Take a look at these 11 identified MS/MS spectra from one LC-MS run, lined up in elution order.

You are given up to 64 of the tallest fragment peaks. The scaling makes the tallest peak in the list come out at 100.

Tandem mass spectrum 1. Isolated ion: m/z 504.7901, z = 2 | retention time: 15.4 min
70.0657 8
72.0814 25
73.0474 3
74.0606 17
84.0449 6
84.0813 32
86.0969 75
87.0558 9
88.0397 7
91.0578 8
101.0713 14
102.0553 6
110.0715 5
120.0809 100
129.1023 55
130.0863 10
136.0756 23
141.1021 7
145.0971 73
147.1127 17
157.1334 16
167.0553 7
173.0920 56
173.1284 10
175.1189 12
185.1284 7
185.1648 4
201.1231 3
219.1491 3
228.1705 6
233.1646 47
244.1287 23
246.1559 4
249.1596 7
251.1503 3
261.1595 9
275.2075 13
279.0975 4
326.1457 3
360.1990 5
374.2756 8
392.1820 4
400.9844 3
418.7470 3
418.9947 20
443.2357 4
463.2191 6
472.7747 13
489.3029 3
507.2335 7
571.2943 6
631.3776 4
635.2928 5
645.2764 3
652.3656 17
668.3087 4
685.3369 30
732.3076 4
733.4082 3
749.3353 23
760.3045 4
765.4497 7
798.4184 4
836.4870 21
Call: TAAIYDVKK
Probability correct: 0.99
Formula: C46H77N11O14 | Error: +0.5 ppm | Intensity explained: 56% | Taxon: Tepidanaerobacter acetatoxydans
Ions assigned:
* 147.1127 = y1
* 275.2075 = y2
* 374.2756 = y3
* 489.3029 = y4
* 652.3656 = y5
* 765.4497 = y6
* 836.4870 = y7
* 418.7470 = y7++
* 173.0920 = b2
* 244.1287 = b3
* 129.1023 = y1-H2O
* 130.0863 = y1-NH3
* 74.0606 = a1
* 145.0971 = a2
* 157.1334 = int(AI-CO)
* 185.1284 = int(AI)
* 228.1705 = int(VK)
* 279.0975 = int(YD)
* 392.1820 = int(IYD)
* 463.2191 = int(AIYD)
* 72.0814 = V immonium
* 84.0813 = K-NH3 immonium
* 86.0969 = L/I immonium
* 88.0397 = D immonium
* 136.0756 = Y immonium

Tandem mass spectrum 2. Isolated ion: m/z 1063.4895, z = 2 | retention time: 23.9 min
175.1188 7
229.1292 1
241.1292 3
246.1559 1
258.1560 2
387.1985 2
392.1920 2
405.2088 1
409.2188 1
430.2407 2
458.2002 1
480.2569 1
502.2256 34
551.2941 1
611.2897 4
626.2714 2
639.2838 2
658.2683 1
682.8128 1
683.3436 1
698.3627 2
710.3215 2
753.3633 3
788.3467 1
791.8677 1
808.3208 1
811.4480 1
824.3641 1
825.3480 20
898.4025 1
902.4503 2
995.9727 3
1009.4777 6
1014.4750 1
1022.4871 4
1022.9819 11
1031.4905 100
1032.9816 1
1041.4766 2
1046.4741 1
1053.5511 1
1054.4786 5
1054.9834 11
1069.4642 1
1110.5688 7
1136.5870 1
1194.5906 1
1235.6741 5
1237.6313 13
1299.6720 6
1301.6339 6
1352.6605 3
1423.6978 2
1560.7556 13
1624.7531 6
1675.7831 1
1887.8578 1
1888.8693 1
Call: TREDHADTM[+15.9949]NQLFAAYAR
Probability correct: 0.99
Formula: C89H136N28O31S | Error: -0.1 ppm | Intensity explained: 79%
Ions assigned:
* 175.1188 = y1
* 246.1559 = y2
* 409.2188 = y3
* 480.2569 = y4
* 551.2941 = y5
* 698.3627 = y6
* 811.4480 = y7
* 1053.5511 = y9
* 1301.6339 = y11
* 1624.7531 = y14
* 258.1560 = b2
* 387.1985 = b3
* 502.2256 = b4
* 639.2838 = b5
* 710.3215 = b6
* 825.3480 = b7
* 658.2683 = b11++
* 788.3467 = b13++
* 229.1292 = y2-NH3
* 392.1920 = y3-NH3
* 1136.5870 = y10-CH4SO
* 1237.6313 = y11-CH4SO
* 1352.6605 = y12-CH4SO
* 1423.6978 = y13-CH4SO
* 1560.7556 = y14-CH4SO
* 1675.7831 = y15-CH4SO
* 241.1292 = b2-NH3
* 808.3208 = b7-NH3
* 1887.8578 = b17-CH4SO
* 611.2897 = a5
* 1031.4905 = prec-CH4SO++
* 1054.4786 = prec-H2O++
* 1054.9834 = prec-NH3++
* 1888.8693 = b17-CH4SO isotope

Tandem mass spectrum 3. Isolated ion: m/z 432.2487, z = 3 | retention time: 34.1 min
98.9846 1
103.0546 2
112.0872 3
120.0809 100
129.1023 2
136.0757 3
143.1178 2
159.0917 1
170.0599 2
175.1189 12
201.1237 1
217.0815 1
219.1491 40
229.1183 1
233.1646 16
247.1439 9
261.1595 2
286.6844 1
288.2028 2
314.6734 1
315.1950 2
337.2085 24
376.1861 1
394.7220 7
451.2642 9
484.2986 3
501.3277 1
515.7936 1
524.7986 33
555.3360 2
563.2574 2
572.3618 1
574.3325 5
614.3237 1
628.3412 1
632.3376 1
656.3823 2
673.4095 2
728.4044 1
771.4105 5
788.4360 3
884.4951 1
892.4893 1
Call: FVFIDTAGIRR
Probability correct: 0.99
Formula: C60H95N17O15 | Error: +3.8 ppm | Intensity explained: 92% | Taxon: Acetivibrio thermocellus
Ions assigned:
* 175.1189 = y1
* 501.3277 = y4
* 572.3618 = y5
* 286.6844 = y5++
* 673.4095 = y6
* 337.2085 = y6++
* 788.4360 = y7
* 394.7220 = y7++
* 451.2642 = y8++
* 524.7986 = y9++
* 574.3325 = y10++
* 247.1439 = b2
* 484.2986 = y4-NH3
* 555.3360 = y5-NH3
* 656.3823 = y6-NH3
* 771.4105 = y7-NH3
* 884.4951 = y8-NH3
* 515.7936 = y9-H2O++
* 219.1491 = a2
* 201.1237 = int(ID-CO)
* 217.0815 = int(DT)
* 229.1183 = int(ID)
* 233.1646 = int(FI-CO)
* 261.1595 = int(FI)
* 376.1861 = int(FID)
* 112.0872 = R-NH3 immonium
* 120.0809 = F immonium

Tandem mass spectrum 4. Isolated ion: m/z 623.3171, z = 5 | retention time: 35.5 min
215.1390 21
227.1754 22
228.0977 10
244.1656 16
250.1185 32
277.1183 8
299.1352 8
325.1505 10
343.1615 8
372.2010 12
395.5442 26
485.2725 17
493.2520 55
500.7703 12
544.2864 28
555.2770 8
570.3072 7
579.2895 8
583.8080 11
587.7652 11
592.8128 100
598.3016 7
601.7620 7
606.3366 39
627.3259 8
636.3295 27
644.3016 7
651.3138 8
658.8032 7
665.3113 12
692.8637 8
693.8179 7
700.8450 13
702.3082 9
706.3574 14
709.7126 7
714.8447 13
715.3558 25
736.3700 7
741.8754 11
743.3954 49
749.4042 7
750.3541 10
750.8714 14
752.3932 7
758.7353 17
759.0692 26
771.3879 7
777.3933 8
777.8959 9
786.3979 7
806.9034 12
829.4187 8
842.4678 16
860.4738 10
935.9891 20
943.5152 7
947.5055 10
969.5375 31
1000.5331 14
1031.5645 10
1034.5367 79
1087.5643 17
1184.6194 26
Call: LISM[+15.9949]HPDKDEFVLAAGTSPSGTVHIGNFR
Probability correct: 0.99
Formula: C137H214N38O43S | Error: +1.4 ppm | Intensity explained: 55% | Taxon: Acetivibrio thermocellus
Ions assigned:
* 493.2520 = y4
* 606.3366 = y5
* 743.3954 = y6
* 372.2010 = y6++
* 842.4678 = y7
* 943.5152 = y8
* 1000.5331 = y9
* 500.7703 = y9++
* 1087.5643 = y10
* 544.2864 = y10++
* 1184.6194 = y11
* 592.8128 = y11++
* 395.5442 = y11+++
* 636.3295 = y12++
* 786.3979 = y16++
* 227.1754 = b2
* 598.3016 = b5
* 665.3113 = b11++
* 714.8447 = b12++
* 771.3879 = b13++
* 806.9034 = b14++
* 583.8080 = y11-H2O++
* 627.3259 = y12-H2O++
* 706.3574 = y14-H2O++
* 741.8754 = y15-H2O++
* 777.3933 = y16-H2O++
* 570.3072 = a5
* 277.1183 = int(EF)
* 343.1615 = int(GTSP)
* 579.2895 = int(PSGTVH)
* 777.8959 = y16-H2O++ isotope

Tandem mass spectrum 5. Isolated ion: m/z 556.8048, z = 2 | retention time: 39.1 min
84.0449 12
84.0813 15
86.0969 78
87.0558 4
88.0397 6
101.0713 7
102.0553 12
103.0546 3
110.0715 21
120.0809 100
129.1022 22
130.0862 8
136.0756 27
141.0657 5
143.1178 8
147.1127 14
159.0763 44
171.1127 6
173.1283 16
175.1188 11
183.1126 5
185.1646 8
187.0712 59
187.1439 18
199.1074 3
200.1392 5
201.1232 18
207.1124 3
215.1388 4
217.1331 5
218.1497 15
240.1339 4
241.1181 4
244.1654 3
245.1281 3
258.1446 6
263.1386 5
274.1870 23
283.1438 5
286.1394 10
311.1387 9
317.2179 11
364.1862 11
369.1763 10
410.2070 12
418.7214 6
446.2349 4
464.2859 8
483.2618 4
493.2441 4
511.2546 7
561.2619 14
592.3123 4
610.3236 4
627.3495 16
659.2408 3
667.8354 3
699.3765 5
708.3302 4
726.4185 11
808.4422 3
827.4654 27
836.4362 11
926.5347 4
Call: DAVTVYFVAK
Probability correct: 0.99
Formula: C53H81N11O15 | Error: +3.3 ppm | Intensity explained: 61% | Taxon: Acetivibrio thermocellus
Ions assigned:
* 147.1127 = y1
* 218.1497 = y2
* 317.2179 = y3
* 464.2859 = y4
* 627.3495 = y5
* 726.4185 = y6
* 827.4654 = y7
* 926.5347 = y8
* 187.0712 = b2
* 286.1394 = b3
* 129.1022 = y1-H2O
* 130.0862 = y1-NH3
* 200.1392 = y2-H2O
* 201.1232 = y2-NH3
* 610.3236 = y5-NH3
* 369.1763 = b4-H2O
* 88.0397 = a1
* 159.0763 = a2
* 258.1446 = a3
* 143.1178 = int(AV-CO)
* 171.1127 = int(AV)
* 263.1386 = int(VY)
* 283.1438 = int(YF-CO)
* 311.1387 = int(YF)
* 364.1862 = int(TVY)
* 410.2070 = int(VYF)
* 511.2546 = int(TVYF)
* 84.0813 = K-NH3 immonium
* 120.0809 = F immonium
* 136.0756 = Y immonium

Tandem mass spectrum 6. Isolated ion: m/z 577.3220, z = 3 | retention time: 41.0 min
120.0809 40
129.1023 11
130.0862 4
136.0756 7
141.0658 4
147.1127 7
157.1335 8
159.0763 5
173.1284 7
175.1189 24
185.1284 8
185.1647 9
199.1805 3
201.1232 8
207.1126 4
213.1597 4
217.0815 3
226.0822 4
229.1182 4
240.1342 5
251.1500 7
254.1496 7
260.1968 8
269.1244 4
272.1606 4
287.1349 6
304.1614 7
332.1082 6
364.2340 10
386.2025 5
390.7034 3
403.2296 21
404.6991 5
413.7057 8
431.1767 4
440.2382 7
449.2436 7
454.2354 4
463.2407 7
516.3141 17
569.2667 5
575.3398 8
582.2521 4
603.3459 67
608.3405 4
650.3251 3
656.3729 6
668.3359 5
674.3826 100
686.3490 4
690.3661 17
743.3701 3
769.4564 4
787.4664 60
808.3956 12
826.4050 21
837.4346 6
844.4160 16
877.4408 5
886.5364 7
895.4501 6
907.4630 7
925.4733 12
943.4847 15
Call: ENGKGTVGTVIASLVER
Probability correct: 0.99
Formula: C73H128N22O26 | Error: +4.1 ppm | Intensity explained: 69% | Taxon: Methanothermobacter thermautotrophicus
Ions assigned:
* 175.1189 = y1
* 304.1614 = y2
* 403.2296 = y3
* 516.3141 = y4
* 603.3459 = y5
* 674.3826 = y6
* 787.4664 = y7
* 886.5364 = y8
* 686.3490 = b7
* 743.3701 = b8
* 844.4160 = b9
* 943.4847 = b10
* 287.1349 = y2-NH3
* 386.2025 = y3-NH3
* 656.3729 = y6-H2O
* 769.4564 = y7-H2O
* 226.0822 = b2-H2O
* 569.2667 = b6-H2O
* 668.3359 = b7-H2O
* 826.4050 = b9-H2O
* 413.7057 = b9-H2O++
* 925.4733 = b10-H2O
* 463.2407 = b10-H2O++
* 141.0658 = int(GT-H2O)
* 157.1335 = int(IA-CO)
* 159.0763 = int(GT)
* 173.1284 = int(TV-CO)
* 185.1284 = int(IA)
* 185.1647 = int(VI-CO)
* 201.1232 = int(TV)
* 213.1597 = int(VI)
* 229.1182 = int(VE)
* 254.1496 = int(IAS-H2O)
* 272.1606 = int(IAS)

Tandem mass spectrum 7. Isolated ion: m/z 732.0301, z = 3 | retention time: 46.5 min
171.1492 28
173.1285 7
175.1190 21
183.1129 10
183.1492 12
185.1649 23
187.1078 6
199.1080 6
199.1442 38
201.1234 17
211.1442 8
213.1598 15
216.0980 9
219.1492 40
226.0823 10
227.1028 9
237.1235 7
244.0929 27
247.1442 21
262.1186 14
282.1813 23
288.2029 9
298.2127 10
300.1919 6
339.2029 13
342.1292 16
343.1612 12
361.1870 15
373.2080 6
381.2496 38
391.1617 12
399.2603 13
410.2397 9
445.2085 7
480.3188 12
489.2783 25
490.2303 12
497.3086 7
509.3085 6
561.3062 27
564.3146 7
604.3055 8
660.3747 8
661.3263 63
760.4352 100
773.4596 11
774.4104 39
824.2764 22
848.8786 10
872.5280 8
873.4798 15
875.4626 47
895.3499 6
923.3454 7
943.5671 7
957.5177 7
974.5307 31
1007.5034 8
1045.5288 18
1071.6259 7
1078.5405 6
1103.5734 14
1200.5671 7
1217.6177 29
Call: VVVTVPEDYM[+15.9949]GDVIGDLNSR
Probability correct: 0.99
Formula: C94H152N24O34S | Error: +2.8 ppm | Intensity explained: 36% | Taxon: Acetivibrio thermocellus
Ions assigned:
* 175.1190 = y1
* 489.2783 = y4
* 604.3055 = y5
* 661.3263 = y6
* 774.4104 = y7
* 873.4798 = y8
* 1045.5288 = y10
* 848.8786 = y15++
* 199.1442 = b2
* 298.2127 = b3
* 399.2603 = b4
* 381.2496 = b4-H2O
* 480.3188 = b5-H2O
* 171.1492 = a2
* 282.1813 = int(VVT-H2O)
* 300.1919 = int(VVT)
* 342.1292 = int(PED)
* 343.1612 = int(DLN)

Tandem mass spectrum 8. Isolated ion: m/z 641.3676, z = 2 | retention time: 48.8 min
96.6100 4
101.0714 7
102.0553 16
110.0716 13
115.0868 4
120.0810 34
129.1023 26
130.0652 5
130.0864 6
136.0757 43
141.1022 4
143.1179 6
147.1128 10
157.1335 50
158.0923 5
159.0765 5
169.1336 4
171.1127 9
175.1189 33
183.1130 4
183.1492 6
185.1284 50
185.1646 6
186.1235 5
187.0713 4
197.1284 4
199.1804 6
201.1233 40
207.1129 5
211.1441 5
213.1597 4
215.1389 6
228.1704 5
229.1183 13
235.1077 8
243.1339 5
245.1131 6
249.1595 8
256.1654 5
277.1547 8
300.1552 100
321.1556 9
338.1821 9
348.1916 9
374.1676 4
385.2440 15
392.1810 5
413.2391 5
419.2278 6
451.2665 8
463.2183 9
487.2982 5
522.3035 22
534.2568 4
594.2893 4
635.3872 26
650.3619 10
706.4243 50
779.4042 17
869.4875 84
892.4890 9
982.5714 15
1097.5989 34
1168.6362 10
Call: LADIYALAIYR
Probability correct: 0.99
Formula: C61H96N14O16 | Error: +6.1 ppm | Intensity explained: 72% | Taxon: Methanothermobacter thermautotrophicus
Ions assigned:
* 175.1189 = y1
* 338.1821 = y2
* 451.2665 = y3
* 522.3035 = y4
* 635.3872 = y5
* 706.4243 = y6
* 869.4875 = y7
* 982.5714 = y8
* 1097.5989 = y9
* 1168.6362 = y10
* 185.1284 = b2
* 300.1552 = b3
* 413.2391 = b4
* 158.0923 = y1-NH3
* 321.1556 = y2-NH3
* 157.1335 = a2
* 385.2440 = a4
* 187.0713 = int(AD)
* 201.1233 = int(DI-CO)
* 207.1129 = int(YA-CO)
* 229.1183 = int(DI)
* 235.1077 = int(YA)
* 249.1595 = int(IY-CO)
* 256.1654 = int(ALA)
* 277.1547 = int(IY)
* 348.1916 = int(IYA)
* 392.1810 = int(DIY)
* 419.2278 = int(YALA)
* 463.2183 = int(ADIY)
* 136.0757 = Y immonium
Apparently also in the isolation window: TGNTPLEAM[+15.9949]VIEYAQLR, 3+, precursor 641.33. Ions: b2 159.0765, b4 374.1676, y4 487.2982, y5 650.3619, y6 779.4042, y7 892.4890

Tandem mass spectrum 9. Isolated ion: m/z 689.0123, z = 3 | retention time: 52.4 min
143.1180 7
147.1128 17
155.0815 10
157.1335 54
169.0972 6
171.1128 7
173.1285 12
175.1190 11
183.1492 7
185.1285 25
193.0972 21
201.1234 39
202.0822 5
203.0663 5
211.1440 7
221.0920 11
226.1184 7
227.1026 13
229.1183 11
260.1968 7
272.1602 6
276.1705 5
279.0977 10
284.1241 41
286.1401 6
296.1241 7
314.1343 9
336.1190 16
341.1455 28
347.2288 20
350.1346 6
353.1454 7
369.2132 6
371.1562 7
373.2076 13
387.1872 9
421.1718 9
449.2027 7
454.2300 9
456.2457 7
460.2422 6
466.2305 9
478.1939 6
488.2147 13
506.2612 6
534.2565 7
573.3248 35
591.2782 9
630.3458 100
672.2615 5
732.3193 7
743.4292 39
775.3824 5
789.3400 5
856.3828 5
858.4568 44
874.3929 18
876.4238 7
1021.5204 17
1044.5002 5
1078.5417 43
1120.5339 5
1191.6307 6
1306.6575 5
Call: AISDFGPADIGYDIGPESIK
Probability correct: 0.99
Formula: C93H141N21O32 | Error: +4.8 ppm | Intensity explained: 84% | Taxon: Coprothermobacter proteolyticus
Ions assigned:
* 147.1128 = y1
* 260.1968 = y2
* 347.2288 = y3
* 573.3248 = y5
* 630.3458 = y6
* 743.4292 = y7
* 858.4568 = y8
* 1021.5204 = y9
* 1078.5417 = y10
* 1191.6307 = y11
* 1306.6575 = y12
* 185.1285 = b2
* 272.1602 = b3
* 387.1872 = b4
* 534.2565 = b5
* 591.2782 = b6
* 874.3929 = b9
* 1044.5002 = b11
* 856.3828 = b9-H2O
* 157.1335 = a2
* 506.2612 = a5
* 143.1180 = int(IG-CO)
* 155.0815 = int(GP)
* 169.0972 = int(PA)
* 171.1128 = int(IG)
* 173.1285 = int(IS-CO)
* 193.0972 = int(GY-CO)
* 201.1234 = int(IS)
* 203.0663 = int(SD)
* 221.0920 = int(GY)
* 226.1184 = int(GPA)
* 227.1026 = int(PE)
* 229.1183 = int(DI)
* 279.0977 = int(YD)
* 284.1241 = int(PAD)
* 286.1401 = int(DIG)
* 296.1241 = int(PES-H2O)
* 314.1343 = int(PES)
* 336.1190 = int(GYD)
* 341.1455 = int(GPAD)
* 350.1346 = int(SDF)
* 371.1562 = int(GPES)
* 449.2027 = int(DIGY)
* 454.2300 = int(PADIG)

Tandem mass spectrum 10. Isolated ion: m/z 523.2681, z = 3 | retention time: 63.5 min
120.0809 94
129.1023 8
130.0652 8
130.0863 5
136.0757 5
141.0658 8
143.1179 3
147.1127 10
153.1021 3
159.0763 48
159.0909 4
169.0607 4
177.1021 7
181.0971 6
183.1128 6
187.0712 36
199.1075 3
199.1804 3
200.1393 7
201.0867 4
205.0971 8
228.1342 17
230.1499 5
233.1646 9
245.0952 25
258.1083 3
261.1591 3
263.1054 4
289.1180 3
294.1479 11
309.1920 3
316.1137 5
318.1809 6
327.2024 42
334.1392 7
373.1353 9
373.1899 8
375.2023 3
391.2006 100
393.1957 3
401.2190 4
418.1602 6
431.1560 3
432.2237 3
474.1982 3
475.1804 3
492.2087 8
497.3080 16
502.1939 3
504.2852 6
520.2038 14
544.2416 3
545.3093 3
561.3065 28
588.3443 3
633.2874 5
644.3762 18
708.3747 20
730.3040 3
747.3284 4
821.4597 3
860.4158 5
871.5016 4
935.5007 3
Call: DAEGFINLFGLPM[+15.9949]K
Probability correct: 0.99
Formula: C72H110N16O21S | Error: +4.6 ppm | Intensity explained: 87% | Taxon: Acetivibrio thermocellus
Ions assigned:
* 147.1127 = y1
* 294.1479 = y2
* 391.2006 = y3
* 504.2852 = y4
* 561.3065 = y5
* 708.3747 = y6
* 821.4597 = y7
* 935.5007 = y8
* 187.0712 = b2
* 316.1137 = b3
* 373.1353 = b4
* 520.2038 = b5
* 633.2874 = b6
* 747.3284 = b7
* 860.4158 = b8
* 129.1023 = y1-H2O
* 130.0863 = y1-NH3
* 230.1499 = y2-CH4SO
* 327.2024 = y3-CH4SO
* 373.1899 = y3-H2O
* 497.3080 = y5-CH4SO
* 644.3762 = y6-CH4SO
* 871.5016 = y8-CH4SO
* 169.0607 = b2-H2O
* 502.1939 = b5-H2O
* 730.3040 = b7-NH3
* 159.0763 = a2
* 492.2087 = a5
* 177.1021 = int(GF-CO)
* 200.1393 = int(IN-CO)
* 201.0867 = int(AE)
* 205.0971 = int(GF)
* 228.1342 = int(IN)
* 233.1646 = int(FI-CO)
* 245.0952 = int(PM[+15.9949])
* 258.1083 = int(AEG)
* 261.1591 = int(FI)
* 318.1809 = int(GFI)
* 334.1392 = int(EGF)
* 375.2023 = int(FIN)
* 432.2237 = int(GFIN)
* 120.0809 = F immonium

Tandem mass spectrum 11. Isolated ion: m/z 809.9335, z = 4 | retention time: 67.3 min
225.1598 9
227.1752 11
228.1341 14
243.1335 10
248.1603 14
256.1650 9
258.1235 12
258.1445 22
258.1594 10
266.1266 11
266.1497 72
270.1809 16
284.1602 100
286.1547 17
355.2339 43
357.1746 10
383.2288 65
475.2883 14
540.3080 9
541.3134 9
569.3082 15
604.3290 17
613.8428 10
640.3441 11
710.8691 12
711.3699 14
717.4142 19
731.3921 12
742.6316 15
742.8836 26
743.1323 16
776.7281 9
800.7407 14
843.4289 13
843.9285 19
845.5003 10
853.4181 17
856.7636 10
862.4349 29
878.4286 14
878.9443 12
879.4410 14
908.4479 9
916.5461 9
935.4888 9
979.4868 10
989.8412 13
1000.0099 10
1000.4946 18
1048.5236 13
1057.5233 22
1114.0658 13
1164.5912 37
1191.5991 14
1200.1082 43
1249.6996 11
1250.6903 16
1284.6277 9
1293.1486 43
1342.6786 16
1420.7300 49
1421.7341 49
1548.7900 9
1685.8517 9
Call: VGIPSVVWATIDELAHQPDEYAKIENLTK
Probability correct: 0.90
Formula: C147H230N36O46 | Error: +8.8 ppm | Intensity explained: 74% | Taxon: Coprothermobacter proteolyticus
Ions assigned:
* 248.1603 = y2
* 475.2883 = y4
* 604.3290 = y5
* 717.4142 = y6
* 916.5461 = y8
* 540.3080 = y9++
* 1420.7300 = y12
* 710.8691 = y12++
* 1548.7900 = y13
* 1685.8517 = y14
* 843.4289 = y14++
* 878.9443 = y15++
* 935.4888 = y16++
* 1000.0099 = y17++
* 1057.5233 = y18++
* 1114.0658 = y19++
* 1164.5912 = y20++
* 776.7281 = y20+++
* 1200.1082 = y21++
* 1293.1486 = y22++
* 862.4349 = y22+++
* 1342.6786 = y23++
* 989.8412 = y26+++
* 742.6316 = y26++++
* 270.1809 = b3
* 1048.5236 = y18-H2O++
* 1191.5991 = y21-NH3++
* 1284.6277 = y22-NH3++
* 266.1497 = int(PSV-H2O)
* 284.1602 = int(PSV)
* 357.1746 = int(IEN)
* 383.2288 = int(PSVV)
* 569.3082 = int(PSVVW)
* 640.3441 = int(PSVVWA)
* 711.3699 = y12++ isotope
* 742.8836 = y26++++ isotope
* 743.1323 = y26++++ 2nd isotope
* 843.9285 = y14++ isotope
* 879.4410 = y15++ isotope
* 1421.7341 = y12 isotope

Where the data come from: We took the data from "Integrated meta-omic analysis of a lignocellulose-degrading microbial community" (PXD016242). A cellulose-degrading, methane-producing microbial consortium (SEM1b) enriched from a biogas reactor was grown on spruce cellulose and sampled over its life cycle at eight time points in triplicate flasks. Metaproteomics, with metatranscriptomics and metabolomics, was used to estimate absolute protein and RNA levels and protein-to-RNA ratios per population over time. The sample: organism: SEM1b microbial consortium (Ruminiclostridium thermocellum, Coprothermobacter proteolyticus, Methanothermobacter thermautotrophicus and others); material: cells from culture; medium: spruce cellulose medium; time: 23 h. The enzyme used for digestion was trypsin. Fragment spectra were generated by HCD and measured on Q Exactive.